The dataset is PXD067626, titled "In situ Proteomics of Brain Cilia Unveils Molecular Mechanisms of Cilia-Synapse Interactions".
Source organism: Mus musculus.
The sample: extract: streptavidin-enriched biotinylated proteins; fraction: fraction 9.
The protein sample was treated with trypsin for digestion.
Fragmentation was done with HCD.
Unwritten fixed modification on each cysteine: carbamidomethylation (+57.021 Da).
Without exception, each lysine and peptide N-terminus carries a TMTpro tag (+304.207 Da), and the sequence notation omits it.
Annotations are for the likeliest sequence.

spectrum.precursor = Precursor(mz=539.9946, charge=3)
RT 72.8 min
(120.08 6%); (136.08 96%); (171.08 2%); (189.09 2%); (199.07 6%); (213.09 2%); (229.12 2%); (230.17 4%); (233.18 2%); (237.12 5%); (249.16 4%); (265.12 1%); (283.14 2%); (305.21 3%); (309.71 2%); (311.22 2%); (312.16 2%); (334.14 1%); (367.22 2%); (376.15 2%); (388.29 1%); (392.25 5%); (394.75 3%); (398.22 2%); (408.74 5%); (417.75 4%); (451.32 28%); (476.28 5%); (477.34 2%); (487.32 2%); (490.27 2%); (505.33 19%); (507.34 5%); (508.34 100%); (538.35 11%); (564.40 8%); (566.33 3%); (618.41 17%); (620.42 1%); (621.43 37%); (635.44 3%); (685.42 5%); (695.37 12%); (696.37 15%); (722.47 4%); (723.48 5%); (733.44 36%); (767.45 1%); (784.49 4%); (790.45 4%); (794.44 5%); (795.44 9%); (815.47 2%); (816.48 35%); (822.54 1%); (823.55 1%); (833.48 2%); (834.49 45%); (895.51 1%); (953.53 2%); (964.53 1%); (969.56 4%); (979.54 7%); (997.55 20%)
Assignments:
| m/z | ion |
|---|---|
| 451.32 | y1 |
| 508.34 | y2 |
| 621.43 | y3 |
| 311.22 | y3^2 |
| 784.49 | y4 |
| 392.25 | b1 |
| 505.33 | b2 |
| 618.41 | b3 |
| 733.44 | b4 |
| 834.49 | b5 |
| 997.55 | b6 |
| 487.32 | b2-H2O |
| 816.48 | b5-H2O |
| 979.54 | b6-H2O |
| 477.34 | a2 |
| 969.56 | a6 |
| 229.12 | internal LD |
| 237.12 | internal TY-CO |
| 265.12 | internal TY |
| 136.08 | immonium Y |
| 305.21 | intact tag |
Possible identities:
1. SILDTYLGK (99%)
PTMs: only the fixed ones; Molecular formula: C62[13C]14H126N12[15N]4O21; Theoretical neutral mass: 1616.9635 Da; Cleavages seen: 8 of 8; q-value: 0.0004; Observed mass: 1616.962 Da; Order not shown by the fragments: none